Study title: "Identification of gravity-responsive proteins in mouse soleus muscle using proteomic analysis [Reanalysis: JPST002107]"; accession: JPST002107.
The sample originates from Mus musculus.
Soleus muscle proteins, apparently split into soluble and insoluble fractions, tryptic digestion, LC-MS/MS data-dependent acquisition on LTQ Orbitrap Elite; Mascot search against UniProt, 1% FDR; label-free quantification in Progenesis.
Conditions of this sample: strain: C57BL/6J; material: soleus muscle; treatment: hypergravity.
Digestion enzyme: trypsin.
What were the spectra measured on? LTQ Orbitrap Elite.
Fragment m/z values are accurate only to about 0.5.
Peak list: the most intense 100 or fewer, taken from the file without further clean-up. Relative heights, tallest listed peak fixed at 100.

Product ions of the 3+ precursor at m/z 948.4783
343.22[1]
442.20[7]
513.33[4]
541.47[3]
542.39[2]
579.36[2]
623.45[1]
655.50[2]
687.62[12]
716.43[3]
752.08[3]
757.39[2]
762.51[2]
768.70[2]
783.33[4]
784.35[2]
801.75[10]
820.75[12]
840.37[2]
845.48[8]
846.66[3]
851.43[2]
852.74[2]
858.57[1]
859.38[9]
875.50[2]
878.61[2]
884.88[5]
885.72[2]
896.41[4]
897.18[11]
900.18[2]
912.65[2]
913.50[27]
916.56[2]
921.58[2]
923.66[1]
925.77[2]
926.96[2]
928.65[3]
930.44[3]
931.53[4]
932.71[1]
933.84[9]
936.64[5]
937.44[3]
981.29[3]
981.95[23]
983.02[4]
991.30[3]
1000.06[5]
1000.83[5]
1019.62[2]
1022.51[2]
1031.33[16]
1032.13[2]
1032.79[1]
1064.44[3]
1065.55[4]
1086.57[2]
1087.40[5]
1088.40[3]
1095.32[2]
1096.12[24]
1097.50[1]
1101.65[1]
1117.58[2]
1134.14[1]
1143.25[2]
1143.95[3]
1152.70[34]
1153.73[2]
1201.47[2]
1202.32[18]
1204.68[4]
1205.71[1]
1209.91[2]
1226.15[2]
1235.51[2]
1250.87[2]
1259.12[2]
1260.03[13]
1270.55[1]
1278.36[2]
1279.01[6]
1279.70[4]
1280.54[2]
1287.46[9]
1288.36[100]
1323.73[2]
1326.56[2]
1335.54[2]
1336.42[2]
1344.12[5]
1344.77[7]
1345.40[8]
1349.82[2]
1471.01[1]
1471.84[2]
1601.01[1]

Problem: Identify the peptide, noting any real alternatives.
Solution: [Carbamidomethyl]-VLGDVIEVHGKHEERQDEHGFISR
Match probability: 85%
Other candidates: other, 15%

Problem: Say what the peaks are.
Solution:
442.20 → b4
513.33 → a5
687.62 → y11²⁺ or y17³⁺
716.43 → y6
752.08 → y12²⁺
783.33 → b7
784.35 → b7+i
801.75 → y20³⁺
820.75 → y13²⁺
845.48 → y7
846.66 → y7+i
933.84 → b16-H2O²⁺ or b16-NH3²⁺
981.95 → y16²⁺
1000.06 → b17²⁺
1019.62 → b9
1031.33 → y17²⁺
1064.44 → b18²⁺
1204.68 → b11
1205.71 → b11+i
1226.15 → b21-H2O²⁺
1287.46 → y22²⁺
1344.12 → y23²⁺